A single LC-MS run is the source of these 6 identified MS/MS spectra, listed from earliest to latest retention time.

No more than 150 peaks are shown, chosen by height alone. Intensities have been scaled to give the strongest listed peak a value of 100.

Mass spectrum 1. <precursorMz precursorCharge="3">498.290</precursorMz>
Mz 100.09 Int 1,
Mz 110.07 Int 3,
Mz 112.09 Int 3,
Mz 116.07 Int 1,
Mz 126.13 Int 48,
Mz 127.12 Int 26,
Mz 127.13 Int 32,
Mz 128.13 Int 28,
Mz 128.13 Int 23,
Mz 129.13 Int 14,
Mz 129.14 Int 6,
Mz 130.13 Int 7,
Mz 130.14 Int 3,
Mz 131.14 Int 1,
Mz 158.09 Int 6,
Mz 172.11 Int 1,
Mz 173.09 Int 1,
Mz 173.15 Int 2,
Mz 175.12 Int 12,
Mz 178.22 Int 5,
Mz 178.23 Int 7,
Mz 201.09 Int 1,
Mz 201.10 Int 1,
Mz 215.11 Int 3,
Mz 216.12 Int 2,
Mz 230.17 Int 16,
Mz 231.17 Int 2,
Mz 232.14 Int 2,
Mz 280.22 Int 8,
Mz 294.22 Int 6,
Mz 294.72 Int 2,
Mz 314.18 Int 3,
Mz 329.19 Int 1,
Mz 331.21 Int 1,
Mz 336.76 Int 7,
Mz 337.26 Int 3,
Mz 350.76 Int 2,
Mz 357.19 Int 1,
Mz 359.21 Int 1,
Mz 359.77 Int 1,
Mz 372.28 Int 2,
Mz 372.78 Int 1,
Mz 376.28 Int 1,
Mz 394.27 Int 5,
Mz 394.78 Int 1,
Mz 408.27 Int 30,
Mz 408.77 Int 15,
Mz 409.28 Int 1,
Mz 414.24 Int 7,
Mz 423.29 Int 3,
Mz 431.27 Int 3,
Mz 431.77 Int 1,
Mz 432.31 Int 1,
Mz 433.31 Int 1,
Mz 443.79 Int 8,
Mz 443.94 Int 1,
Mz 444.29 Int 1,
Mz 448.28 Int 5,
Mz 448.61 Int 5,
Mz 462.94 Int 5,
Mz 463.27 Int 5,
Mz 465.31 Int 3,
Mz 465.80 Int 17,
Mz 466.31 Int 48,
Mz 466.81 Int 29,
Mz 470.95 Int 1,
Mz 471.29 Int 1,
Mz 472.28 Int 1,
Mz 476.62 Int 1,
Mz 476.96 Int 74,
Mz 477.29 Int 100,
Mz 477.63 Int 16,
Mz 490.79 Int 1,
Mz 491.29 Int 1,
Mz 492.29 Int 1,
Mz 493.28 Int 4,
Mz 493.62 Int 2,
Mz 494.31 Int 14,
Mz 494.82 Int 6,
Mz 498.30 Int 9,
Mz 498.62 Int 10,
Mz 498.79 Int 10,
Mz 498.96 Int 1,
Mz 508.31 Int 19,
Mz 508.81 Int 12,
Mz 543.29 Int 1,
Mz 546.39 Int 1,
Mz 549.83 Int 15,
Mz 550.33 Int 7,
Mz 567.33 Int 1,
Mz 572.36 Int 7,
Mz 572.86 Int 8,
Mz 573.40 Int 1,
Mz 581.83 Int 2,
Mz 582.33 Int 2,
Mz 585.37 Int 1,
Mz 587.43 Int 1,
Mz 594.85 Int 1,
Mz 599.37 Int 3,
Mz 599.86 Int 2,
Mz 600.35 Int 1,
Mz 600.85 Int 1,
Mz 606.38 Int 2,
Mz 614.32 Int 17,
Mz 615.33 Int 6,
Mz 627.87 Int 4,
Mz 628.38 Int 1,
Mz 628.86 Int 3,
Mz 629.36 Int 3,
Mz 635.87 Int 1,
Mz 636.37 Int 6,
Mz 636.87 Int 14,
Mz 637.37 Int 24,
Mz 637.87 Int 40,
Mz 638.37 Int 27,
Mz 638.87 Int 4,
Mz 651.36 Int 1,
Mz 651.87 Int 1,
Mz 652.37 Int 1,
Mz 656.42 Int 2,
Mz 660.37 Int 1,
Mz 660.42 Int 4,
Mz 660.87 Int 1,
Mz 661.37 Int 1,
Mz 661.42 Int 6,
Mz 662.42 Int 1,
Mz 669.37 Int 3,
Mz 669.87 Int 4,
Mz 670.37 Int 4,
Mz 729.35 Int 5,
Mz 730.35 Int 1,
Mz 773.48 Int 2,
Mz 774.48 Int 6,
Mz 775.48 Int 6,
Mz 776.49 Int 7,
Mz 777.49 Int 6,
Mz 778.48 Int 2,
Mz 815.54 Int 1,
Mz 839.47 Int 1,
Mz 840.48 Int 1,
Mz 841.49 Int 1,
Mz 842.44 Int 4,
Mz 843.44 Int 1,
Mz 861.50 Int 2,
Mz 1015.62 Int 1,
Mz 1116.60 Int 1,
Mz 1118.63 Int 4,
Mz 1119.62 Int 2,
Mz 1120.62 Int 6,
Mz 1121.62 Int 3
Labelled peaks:
175.12 y1
232.14 y2
331.21 y3
587.43 b1
294.22 b1^2
350.76 b2^2
815.54 b3
408.27 b3^2
443.79 b4^2
1015.62 b5
508.31 b5^2
581.83 b6^2
158.09 y1-17
215.11 y2-17
314.18 y3-17
414.24 y4-64
543.29 y5-64
614.32 y6-64
729.35 y7-64
842.44 y8-64
651.36 b8-17^2
476.96 precursor-64^3
492.29 precursor-18^3
112.09 imm(R-17)
230.17 intact tag
126.13 reporter
127.12 reporter
127.13 reporter
128.13 reporter
128.13 reporter
129.13 reporter
129.14 reporter
130.13 reporter
130.14 reporter
131.14 reporter
231.17 intact tag isotope
294.72 b1^2 isotope
408.77 b3^2 isotope
409.28 b3^2 2nd isotope
444.29 b4^2 isotope
477.29 precursor-64^3 isotope
477.63 precursor-64^3 2nd isotope
508.81 b5^2 isotope
582.33 b6^2 isotope
615.33 y6-64 isotope
651.87 b8-17^2 isotope
652.37 b8-17^2 2nd isotope
730.35 y7-64 isotope
843.44 y8-64 isotope
Sequences that fit:
  [TMT6plex]-K[TMT6plex]IDAEM[Oxidation]VGR (prob. 0.90)
Monoisotopic mass: 1491.8485 Da | Intensity explained: 53% | Cleavages seen: 8 of 8 | Order not fixed by the main ion series: none

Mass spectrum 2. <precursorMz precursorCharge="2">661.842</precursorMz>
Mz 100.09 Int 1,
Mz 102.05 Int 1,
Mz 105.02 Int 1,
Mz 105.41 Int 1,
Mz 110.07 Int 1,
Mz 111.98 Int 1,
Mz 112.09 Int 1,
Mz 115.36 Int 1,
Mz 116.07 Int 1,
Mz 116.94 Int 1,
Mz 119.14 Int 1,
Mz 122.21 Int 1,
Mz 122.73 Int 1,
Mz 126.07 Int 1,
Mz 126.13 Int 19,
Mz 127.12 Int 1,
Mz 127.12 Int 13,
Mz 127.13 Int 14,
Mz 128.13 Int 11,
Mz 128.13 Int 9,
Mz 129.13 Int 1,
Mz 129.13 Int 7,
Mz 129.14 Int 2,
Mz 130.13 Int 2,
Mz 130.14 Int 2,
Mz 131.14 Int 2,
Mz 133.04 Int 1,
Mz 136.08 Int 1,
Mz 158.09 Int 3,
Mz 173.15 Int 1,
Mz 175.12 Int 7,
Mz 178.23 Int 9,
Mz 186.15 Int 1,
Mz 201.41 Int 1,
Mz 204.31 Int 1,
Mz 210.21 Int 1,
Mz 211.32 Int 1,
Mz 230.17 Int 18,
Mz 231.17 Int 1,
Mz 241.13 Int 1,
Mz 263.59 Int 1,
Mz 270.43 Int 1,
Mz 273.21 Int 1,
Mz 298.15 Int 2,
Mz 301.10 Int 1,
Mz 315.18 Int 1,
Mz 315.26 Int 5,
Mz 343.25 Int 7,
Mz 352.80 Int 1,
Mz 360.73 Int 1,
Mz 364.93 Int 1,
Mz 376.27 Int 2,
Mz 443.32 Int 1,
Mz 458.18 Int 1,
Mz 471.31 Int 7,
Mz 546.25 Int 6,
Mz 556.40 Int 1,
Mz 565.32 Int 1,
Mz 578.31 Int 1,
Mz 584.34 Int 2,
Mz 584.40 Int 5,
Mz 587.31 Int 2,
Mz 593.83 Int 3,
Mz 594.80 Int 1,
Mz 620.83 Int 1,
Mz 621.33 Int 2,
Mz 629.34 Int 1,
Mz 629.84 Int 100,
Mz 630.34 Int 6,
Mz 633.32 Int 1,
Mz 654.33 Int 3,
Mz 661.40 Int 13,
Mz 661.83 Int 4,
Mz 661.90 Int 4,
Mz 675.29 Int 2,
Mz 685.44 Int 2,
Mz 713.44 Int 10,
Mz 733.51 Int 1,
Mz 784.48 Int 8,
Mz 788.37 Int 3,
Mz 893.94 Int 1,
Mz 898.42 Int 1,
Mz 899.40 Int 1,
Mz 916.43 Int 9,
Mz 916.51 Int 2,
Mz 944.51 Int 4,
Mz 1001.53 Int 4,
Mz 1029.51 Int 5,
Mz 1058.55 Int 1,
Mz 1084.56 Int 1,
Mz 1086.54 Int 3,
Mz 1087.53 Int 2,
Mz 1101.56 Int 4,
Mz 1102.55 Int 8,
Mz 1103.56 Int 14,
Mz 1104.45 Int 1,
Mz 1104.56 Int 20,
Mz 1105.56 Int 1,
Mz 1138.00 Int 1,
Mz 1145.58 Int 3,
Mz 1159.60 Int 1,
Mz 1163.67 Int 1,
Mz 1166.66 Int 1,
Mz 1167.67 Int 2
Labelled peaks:
175.12 y1
343.25 b1
471.31 b2
584.40 b3
713.44 b4
784.48 b5
944.51 b6
1001.53 b7
158.09 y1-17
315.18 y3-64
546.25 y5-64
675.29 y6-64
788.37 y7-64
916.43 y8-64
1084.56 b8-64
315.26 a1
443.32 a2
556.40 a3
685.44 a4
916.51 a6
629.84 precursor-64^2
102.05 imm(E)
112.09 imm(R-17)
133.04 imm(C(cam))
230.17 intact tag
126.13 reporter
127.12 reporter
127.12 reporter
127.13 reporter
128.13 reporter
128.13 reporter
129.13 reporter
129.13 reporter
129.14 reporter
130.13 reporter
130.14 reporter
131.14 reporter
231.17 intact tag isotope
630.34 precursor-64^2 isotope
Sequences that fit:
  [TMT6plex]-LQLEAC[Carbamidomethyl]GM[Oxidation]R (prob. 0.99)
Monoisotopic mass: 1321.6685 Da | Intensity explained: 69% | Cleavages seen: 8 of 8 | Order not fixed by the main ion series: none

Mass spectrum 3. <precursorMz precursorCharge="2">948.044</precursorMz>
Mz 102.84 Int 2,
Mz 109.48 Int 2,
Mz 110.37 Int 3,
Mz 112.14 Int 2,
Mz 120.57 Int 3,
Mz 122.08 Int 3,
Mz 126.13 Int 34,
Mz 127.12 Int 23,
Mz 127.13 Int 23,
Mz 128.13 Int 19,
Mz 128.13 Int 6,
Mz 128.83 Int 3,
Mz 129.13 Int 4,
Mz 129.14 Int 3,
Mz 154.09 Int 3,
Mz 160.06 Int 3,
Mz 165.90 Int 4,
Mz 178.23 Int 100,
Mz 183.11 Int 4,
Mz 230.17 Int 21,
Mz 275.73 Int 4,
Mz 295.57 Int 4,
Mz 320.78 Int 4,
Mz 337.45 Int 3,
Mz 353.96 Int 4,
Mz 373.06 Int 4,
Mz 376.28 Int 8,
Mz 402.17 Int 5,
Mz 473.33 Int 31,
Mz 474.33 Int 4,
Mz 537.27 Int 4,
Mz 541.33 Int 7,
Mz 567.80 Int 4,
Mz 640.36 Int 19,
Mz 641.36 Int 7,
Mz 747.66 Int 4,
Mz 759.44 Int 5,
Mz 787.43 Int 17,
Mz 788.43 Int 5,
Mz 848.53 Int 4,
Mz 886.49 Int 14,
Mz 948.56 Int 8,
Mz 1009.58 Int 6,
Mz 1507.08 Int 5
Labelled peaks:
376.28 y1
473.33 y2
1009.58 y8
640.36 b5
787.43 b6
886.49 b7
759.44 a6
537.27 internal PPAAAE
230.17 intact tag
126.13 reporter
127.12 reporter
127.13 reporter
128.13 reporter
128.13 reporter
129.13 reporter
129.14 reporter
474.33 y2 isotope
641.36 b5 isotope
788.43 b6 isotope
Sequences that fit:
  [TMT6plex]-GPNAAFVPPAAAEPK[TMT6plex] (prob. 0.90)
Monoisotopic mass: 1894.0718 Da | Intensity explained: 57% | Cleavages seen: 5 of 14 | Order not fixed by the main ion series: G1-A5, P8-E13

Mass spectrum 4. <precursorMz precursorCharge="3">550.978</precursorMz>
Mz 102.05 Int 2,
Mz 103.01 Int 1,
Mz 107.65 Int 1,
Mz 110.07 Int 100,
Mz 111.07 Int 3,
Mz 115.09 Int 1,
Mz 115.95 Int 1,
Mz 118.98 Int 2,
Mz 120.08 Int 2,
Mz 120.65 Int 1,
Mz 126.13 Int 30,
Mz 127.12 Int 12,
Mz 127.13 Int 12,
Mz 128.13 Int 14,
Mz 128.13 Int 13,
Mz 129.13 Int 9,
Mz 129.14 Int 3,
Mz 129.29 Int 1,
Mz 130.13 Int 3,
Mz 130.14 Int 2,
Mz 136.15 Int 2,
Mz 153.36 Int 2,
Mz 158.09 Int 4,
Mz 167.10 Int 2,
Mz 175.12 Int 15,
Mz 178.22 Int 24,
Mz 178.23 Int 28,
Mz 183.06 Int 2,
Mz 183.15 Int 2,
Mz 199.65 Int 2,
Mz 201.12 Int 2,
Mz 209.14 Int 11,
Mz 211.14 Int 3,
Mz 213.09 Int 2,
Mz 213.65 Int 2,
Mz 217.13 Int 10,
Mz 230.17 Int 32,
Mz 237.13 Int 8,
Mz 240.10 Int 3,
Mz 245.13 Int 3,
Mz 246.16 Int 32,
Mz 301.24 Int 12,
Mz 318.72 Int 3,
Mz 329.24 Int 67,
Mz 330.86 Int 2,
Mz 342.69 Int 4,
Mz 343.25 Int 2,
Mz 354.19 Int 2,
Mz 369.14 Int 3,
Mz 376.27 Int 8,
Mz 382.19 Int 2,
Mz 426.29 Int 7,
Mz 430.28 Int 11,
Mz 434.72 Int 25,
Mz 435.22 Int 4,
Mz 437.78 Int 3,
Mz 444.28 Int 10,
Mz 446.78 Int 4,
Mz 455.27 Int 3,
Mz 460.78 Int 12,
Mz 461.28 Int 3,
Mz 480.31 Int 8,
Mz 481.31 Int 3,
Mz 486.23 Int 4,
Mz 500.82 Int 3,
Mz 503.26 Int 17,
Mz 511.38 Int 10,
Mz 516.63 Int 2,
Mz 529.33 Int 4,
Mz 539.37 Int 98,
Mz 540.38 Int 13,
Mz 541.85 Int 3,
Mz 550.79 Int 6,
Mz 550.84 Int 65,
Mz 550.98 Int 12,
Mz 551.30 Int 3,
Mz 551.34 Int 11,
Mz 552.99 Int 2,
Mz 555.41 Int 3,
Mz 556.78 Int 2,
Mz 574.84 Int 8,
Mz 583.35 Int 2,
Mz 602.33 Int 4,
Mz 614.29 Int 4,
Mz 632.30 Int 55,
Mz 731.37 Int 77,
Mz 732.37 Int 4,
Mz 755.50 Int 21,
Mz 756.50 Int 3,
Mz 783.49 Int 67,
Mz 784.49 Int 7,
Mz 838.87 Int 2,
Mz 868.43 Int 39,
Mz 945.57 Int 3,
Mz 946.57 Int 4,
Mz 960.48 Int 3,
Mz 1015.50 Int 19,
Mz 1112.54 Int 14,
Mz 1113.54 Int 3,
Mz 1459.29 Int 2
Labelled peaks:
175.12 y1
246.16 y2
503.26 y4
632.30 y5
731.37 y6
868.43 y7
434.72 y7^2
1015.50 y8
1112.54 y9
556.78 y9^2
329.24 b1
426.29 b2
539.37 b3
783.49 b5
460.78 b6^2
574.84 b8^2
158.09 y1-17
486.23 y4-17
614.29 y5-18
301.24 a1
511.38 a3
755.50 a5
550.98 precursor^3
183.15 internal PL-28
209.14 internal HV-28
211.14 internal PL
217.13 internal PF-28
237.13 internal HV
245.13 internal PF
382.19 internal PFH
455.27 internal PLPF
102.05 imm(E)
110.07 imm(H)
120.08 imm(F)
230.17 intact tag
126.13 reporter
127.12 reporter
127.13 reporter
128.13 reporter
128.13 reporter
129.13 reporter
129.14 reporter
130.13 reporter
130.14 reporter
111.07 imm(H) isotope
435.22 y7^2 isotope
461.28 b6^2 isotope
540.38 b3 isotope
732.37 y6 isotope
756.50 a5 isotope
784.49 b5 isotope
1113.54 y9 isotope
Sequences that fit:
  [TMT6plex]-VPLPFHVEQEAR (prob. 0.99)
Monoisotopic mass: 1649.9092 Da | Intensity explained: 78% | Cleavages seen: 10 of 11 | Order not fixed by the main ion series: Q9-E10

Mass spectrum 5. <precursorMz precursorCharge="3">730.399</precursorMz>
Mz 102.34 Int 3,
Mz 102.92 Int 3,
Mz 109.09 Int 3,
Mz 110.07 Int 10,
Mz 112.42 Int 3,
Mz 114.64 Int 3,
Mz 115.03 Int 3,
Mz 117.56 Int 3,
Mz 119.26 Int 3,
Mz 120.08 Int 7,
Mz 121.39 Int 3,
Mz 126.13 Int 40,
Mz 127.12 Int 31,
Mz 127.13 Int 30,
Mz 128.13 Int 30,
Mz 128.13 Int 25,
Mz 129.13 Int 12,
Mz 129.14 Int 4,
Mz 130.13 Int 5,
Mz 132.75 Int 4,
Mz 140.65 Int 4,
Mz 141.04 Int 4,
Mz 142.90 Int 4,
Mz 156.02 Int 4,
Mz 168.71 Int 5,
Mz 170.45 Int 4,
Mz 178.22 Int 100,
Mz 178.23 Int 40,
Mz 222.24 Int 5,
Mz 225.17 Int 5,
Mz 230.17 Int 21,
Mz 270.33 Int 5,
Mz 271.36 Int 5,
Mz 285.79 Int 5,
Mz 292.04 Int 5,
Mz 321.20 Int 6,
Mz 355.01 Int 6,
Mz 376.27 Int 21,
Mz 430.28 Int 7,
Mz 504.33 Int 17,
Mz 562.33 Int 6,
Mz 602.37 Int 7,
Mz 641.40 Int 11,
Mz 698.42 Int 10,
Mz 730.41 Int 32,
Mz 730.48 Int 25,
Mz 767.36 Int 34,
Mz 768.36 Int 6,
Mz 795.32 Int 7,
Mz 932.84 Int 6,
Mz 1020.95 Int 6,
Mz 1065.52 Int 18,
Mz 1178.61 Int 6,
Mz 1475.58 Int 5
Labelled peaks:
376.27 y1
504.33 y2
641.40 y3
321.20 y3^2
767.36 b4
1065.52 b7
1178.61 b8
110.07 imm(H)
230.17 intact tag
126.13 reporter
127.12 reporter
127.13 reporter
128.13 reporter
128.13 reporter
129.13 reporter
129.14 reporter
130.13 reporter
768.36 b4 isotope
Sequences that fit:
  [TMT6plex]-C[Carbamidomethyl]YVDINALQELHQK[TMT6plex] (prob. 0.90)
Monoisotopic mass: 2188.1716 Da | Intensity explained: 48% | Cleavages seen: 6 of 13 | Order not fixed by the main ion series: C1-D4, I5-A7, Q9-L11

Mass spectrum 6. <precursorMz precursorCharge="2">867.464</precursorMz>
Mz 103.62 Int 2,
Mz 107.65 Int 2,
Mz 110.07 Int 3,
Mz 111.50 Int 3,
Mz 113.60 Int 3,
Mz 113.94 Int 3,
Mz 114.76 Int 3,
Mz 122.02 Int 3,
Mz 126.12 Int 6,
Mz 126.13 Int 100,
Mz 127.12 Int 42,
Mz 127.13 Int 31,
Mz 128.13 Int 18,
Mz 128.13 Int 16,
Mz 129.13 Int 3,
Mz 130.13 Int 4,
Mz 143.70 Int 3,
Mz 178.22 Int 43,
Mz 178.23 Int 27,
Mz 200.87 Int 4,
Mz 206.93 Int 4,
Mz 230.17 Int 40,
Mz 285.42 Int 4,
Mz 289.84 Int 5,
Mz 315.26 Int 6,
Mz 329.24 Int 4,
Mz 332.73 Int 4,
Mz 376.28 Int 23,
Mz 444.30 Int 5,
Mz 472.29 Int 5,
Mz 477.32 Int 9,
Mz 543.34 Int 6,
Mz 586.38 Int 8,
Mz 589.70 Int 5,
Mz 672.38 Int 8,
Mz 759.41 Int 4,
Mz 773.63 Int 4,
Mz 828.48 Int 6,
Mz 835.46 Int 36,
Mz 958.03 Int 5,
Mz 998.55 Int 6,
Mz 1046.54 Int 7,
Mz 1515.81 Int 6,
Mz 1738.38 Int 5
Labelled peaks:
376.28 y1
477.32 y2
828.48 y5
472.29 b2
543.34 b3
672.38 b4
759.41 b5
998.55 y7-64
1046.54 b8-64
315.26 a1
444.30 a2
835.46 precursor-64^2
230.17 intact tag
126.12 reporter
126.13 reporter
127.12 reporter
127.13 reporter
128.13 reporter
128.13 reporter
129.13 reporter
130.13 reporter
Sequences that fit:
  [TMT6plex]-LEAESM[Oxidation]GFFTK[TMT6plex] (prob. 0.99)
Monoisotopic mass: 1732.9112 Da | Intensity explained: 71% | Cleavages seen: 7 of 10 | Order not fixed by the main ion series: L1-E2, G7-F9

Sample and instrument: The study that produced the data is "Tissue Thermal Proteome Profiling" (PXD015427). The sample is from Rattus norvegicus. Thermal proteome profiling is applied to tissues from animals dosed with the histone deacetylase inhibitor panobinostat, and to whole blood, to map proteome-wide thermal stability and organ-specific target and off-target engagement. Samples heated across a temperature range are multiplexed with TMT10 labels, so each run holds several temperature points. Protein digestion was performed with trypsin. Instrument: Q Exactive, HCD.